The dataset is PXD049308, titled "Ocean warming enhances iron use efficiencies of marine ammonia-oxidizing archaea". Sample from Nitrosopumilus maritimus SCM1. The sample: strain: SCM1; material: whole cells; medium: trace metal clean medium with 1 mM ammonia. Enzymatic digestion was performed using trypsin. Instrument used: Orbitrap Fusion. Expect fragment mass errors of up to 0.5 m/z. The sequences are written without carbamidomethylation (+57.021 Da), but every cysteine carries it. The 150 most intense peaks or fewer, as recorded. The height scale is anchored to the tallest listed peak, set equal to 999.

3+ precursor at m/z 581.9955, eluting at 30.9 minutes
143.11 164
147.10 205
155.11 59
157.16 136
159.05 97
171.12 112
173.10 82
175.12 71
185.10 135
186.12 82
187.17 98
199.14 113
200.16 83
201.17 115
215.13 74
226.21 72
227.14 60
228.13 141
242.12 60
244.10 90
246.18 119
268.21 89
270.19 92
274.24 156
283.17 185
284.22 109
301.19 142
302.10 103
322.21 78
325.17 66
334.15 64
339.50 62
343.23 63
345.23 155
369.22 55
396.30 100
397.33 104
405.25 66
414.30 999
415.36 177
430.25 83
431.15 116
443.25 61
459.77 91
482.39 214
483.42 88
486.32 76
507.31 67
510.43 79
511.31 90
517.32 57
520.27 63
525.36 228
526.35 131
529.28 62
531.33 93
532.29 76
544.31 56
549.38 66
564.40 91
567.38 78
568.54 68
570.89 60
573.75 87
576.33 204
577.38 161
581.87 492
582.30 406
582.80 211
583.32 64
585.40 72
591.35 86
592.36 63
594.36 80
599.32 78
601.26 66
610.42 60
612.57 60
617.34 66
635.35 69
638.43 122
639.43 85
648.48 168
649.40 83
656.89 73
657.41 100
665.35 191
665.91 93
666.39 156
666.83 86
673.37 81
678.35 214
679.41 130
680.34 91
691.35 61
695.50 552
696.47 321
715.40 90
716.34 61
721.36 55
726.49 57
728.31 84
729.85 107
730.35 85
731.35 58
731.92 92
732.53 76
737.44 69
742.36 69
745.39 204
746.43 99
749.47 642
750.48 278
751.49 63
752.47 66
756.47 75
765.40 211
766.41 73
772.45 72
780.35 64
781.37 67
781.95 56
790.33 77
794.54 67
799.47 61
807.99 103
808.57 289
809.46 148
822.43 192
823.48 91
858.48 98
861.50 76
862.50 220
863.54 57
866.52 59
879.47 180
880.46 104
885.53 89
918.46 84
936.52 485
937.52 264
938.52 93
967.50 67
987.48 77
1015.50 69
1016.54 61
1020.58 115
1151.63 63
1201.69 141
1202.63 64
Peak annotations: 147.10 = y1, 157.16 = b3²⁺, 226.21 = b2, 246.18 = y2, 345.23 = y3, 443.25 = y4-NH3, 507.31 = b5-H2O, 525.36 = b5 or y11²⁺, 576.33 = p-H2O³⁺, 591.35 = y5, 638.43 = b6, 678.35 = y6, 695.50 = b7, 696.47 = b7 13C, 749.47 = b16²⁺, 765.40 = y7, 766.41 = y7 13C, 808.57 = b8 or y17²⁺, 822.43 = y8, 823.48 = y8 13C, 879.47 = y9, 880.46 = y9 13C, 936.52 = y10, 937.52 = y10 13C
Peptide: KPSVLIGLGGGSSMDVVK 0.99
Mods: none
Formula: C76H134N20O24S
Theoretical neutral mass: 1742.9601 Da
Precursor error: +2.6 ppm
Bonds covered: 13 of 17
Protein: Iron-containing alcohol dehydrogenase (Nmar_1110, A9A4M8)